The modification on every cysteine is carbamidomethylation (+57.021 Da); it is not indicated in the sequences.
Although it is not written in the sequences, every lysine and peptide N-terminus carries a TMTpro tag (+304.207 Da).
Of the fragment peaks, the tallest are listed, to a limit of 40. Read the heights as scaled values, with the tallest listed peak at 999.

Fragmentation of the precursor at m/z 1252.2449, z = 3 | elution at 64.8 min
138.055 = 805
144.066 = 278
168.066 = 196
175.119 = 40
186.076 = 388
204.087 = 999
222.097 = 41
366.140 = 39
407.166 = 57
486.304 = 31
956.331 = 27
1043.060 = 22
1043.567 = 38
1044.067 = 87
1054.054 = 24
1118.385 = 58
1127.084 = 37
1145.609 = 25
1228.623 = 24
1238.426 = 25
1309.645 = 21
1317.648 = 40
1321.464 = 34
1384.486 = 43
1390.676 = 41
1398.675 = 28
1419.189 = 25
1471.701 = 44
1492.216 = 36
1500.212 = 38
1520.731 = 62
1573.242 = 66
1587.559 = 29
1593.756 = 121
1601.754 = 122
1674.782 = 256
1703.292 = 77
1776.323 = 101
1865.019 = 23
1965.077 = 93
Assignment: none found
Measured neutral mass: 3753.713 Da

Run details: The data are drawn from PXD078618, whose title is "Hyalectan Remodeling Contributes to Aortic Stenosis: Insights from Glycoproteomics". Biological source: Homo sapiens. Recorded for this sample: material: aortic valve leaflet; extract: guanidine HCl extract, glycopeptide enriched (HILIC-Z); multiplexed groups: control valve, noncalcified and calcified regions of diseased valve, pooled reference. Enzyme used for proteolysis: trypsin. Fragmentation: HCD; instrument: Orbitrap Ascend.